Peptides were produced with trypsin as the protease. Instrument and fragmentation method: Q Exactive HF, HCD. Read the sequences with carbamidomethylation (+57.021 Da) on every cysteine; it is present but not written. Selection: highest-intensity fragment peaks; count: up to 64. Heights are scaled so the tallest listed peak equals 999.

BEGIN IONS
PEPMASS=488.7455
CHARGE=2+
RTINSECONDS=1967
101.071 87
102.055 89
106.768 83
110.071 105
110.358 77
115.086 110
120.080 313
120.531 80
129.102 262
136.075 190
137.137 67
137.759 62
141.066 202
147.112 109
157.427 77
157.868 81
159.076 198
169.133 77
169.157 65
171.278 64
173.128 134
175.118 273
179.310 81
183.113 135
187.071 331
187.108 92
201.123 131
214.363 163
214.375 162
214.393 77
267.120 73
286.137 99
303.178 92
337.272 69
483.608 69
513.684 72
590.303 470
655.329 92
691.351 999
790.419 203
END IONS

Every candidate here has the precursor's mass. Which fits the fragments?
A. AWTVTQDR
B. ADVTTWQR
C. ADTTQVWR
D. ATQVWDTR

B, namely ADVTTWQR.

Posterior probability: 0.99
Peak annotations:
mz,ion
175.12,y1
303.18,y2
590.30,y4
691.35,y5
790.42,y6
187.07,b2
286.14,b3
159.08,a2
173.13,int(VT-CO)
183.11,int(VT-H2O)
201.12,int(VT)
101.07,imm Q